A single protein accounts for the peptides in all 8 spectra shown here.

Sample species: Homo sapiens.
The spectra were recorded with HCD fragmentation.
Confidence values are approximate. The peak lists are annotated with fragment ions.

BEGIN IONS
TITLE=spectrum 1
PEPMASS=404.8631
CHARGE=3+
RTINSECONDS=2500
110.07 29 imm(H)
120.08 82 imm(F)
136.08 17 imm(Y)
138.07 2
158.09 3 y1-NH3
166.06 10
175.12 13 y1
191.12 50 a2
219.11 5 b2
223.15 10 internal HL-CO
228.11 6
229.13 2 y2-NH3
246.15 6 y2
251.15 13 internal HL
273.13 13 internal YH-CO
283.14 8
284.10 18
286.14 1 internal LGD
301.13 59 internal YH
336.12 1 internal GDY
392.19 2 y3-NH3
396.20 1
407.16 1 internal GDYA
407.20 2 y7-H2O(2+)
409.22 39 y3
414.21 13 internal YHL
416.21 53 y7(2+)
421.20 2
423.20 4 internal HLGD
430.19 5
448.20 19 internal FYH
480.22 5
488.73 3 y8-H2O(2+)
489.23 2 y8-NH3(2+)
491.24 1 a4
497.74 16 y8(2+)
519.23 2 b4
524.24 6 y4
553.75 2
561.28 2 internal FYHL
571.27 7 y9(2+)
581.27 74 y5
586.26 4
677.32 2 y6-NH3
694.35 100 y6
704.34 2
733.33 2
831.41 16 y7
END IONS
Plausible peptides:
#1 AFYHLGDYAR	high

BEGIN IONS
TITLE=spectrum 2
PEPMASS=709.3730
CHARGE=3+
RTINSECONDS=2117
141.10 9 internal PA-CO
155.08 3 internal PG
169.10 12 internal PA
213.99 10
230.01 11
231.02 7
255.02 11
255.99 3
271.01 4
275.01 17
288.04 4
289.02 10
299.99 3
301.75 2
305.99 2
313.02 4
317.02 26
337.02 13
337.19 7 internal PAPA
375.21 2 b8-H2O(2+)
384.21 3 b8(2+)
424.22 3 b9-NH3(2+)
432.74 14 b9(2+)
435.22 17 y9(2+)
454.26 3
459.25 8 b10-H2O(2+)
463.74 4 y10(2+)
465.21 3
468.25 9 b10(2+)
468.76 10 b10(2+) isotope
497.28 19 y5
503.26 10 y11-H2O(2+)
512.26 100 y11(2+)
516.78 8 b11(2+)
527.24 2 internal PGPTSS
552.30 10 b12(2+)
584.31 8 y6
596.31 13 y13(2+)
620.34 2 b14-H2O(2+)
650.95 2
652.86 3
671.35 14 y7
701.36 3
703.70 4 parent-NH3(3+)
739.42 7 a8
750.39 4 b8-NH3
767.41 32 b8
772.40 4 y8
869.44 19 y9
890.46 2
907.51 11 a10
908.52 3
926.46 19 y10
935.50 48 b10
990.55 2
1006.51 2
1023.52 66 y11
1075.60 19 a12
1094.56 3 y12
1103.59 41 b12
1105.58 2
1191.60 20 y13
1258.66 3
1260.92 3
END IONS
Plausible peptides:
#1 QGARPSGLPAPAPGPTSSPGPAR	high

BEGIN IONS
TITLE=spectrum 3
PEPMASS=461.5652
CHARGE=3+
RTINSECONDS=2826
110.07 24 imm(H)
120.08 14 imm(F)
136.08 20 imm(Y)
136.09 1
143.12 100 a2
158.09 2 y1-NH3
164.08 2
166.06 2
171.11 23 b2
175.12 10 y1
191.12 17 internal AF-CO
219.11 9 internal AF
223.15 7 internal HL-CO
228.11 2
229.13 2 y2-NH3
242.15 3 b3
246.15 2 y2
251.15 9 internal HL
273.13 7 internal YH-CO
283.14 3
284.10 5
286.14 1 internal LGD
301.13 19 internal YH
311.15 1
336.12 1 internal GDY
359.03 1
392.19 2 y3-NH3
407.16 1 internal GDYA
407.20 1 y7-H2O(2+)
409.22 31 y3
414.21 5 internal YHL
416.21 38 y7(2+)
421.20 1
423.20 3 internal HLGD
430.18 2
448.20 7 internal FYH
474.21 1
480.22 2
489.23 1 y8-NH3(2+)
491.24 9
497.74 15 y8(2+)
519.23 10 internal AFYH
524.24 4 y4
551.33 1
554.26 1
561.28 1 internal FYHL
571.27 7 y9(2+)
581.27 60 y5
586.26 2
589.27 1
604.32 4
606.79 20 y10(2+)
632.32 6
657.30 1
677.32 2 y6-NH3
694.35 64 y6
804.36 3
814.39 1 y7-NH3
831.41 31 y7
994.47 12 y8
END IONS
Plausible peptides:
#1 GIAFYHLGDYAR	high

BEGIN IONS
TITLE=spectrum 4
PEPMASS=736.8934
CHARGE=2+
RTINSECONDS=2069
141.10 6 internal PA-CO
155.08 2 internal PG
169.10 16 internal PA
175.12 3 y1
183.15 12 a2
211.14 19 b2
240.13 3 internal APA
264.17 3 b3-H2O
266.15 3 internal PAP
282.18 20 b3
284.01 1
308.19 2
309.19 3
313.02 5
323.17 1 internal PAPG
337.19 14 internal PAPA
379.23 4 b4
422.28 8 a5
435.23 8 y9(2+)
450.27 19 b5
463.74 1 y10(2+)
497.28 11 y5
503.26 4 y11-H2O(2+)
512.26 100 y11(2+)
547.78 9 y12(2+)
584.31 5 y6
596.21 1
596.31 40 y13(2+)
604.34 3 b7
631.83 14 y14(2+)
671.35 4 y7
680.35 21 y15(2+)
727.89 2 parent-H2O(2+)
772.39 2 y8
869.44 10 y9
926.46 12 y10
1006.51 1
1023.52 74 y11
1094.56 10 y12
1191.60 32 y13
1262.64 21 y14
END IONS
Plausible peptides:
#1 LPAPAPGPTSSPGPAR	high

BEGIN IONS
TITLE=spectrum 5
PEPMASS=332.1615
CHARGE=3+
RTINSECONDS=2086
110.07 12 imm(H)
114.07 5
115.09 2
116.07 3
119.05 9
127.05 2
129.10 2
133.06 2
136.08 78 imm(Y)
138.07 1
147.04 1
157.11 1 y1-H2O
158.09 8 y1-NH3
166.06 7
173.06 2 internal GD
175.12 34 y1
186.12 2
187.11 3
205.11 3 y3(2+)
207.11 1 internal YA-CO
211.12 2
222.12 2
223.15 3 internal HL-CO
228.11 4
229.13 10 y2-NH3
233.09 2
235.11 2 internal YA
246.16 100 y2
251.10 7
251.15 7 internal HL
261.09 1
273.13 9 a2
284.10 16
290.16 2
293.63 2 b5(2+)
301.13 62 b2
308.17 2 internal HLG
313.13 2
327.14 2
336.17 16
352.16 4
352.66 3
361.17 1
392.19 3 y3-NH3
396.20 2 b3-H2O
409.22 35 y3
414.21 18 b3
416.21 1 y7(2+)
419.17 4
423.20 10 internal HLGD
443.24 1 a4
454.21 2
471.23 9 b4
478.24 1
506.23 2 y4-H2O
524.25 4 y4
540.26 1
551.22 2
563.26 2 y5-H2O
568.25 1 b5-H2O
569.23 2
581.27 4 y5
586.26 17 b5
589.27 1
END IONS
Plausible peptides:
#1 YHLGDYAR	high

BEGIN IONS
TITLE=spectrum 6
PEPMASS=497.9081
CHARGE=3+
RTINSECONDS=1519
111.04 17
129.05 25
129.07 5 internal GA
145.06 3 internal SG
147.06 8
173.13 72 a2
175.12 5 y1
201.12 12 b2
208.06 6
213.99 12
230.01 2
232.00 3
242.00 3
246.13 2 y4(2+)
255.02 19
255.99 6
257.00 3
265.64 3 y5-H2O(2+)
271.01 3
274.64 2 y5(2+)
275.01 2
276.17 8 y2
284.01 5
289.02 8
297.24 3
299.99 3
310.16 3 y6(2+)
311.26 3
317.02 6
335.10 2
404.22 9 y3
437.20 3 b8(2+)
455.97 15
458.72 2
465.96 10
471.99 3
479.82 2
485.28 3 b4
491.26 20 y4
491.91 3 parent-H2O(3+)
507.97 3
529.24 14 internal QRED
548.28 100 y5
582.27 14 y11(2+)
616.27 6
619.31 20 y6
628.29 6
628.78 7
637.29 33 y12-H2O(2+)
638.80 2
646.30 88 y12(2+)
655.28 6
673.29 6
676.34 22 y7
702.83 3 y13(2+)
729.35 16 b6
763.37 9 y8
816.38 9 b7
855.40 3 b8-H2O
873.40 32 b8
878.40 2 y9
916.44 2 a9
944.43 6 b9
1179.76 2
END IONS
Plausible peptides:
#1 SLQREDSGAGSQTR	high

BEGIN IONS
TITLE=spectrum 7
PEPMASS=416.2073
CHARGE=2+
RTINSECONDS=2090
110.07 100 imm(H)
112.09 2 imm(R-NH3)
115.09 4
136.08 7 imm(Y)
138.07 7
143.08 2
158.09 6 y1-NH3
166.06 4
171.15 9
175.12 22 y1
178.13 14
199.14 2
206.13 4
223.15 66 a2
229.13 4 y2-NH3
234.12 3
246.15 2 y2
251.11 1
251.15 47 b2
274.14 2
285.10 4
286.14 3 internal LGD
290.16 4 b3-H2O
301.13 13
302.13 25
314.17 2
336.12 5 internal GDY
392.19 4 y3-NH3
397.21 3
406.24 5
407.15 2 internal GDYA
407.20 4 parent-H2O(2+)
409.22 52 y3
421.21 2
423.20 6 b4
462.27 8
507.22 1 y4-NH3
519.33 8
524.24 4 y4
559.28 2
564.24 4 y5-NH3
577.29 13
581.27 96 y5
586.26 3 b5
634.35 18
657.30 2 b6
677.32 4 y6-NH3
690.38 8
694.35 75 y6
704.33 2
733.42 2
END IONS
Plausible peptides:
#1 HLGDYAR	high

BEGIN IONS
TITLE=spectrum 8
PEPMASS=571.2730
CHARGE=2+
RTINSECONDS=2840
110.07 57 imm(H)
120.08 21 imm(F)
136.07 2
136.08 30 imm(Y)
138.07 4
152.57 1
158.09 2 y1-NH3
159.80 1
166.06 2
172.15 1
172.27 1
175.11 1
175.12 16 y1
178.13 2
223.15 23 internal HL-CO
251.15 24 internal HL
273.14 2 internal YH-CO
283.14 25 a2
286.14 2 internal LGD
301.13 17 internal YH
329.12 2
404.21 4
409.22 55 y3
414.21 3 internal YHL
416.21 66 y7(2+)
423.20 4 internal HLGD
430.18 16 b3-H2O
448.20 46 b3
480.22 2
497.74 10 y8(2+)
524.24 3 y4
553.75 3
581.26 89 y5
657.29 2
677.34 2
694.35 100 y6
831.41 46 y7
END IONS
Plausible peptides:
#1 FYHLGDYAR	high

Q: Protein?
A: Tetratricopeptide repeat protein 9B (TTC9B, Q8N6N2).

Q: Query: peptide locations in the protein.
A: QGARPSGLPAPAPGPTSSPGPAR (99-121), LPAPAPGPTSSPGPAR (106-121), GIAFYHLGDYAR (178-189), AFYHLGDYAR (180-189), FYHLGDYAR (181-189), YHLGDYAR (182-189), HLGDYAR (183-189), SLQREDSGAGSQTR (222-235).

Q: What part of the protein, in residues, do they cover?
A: 21% (49 of 239 residues).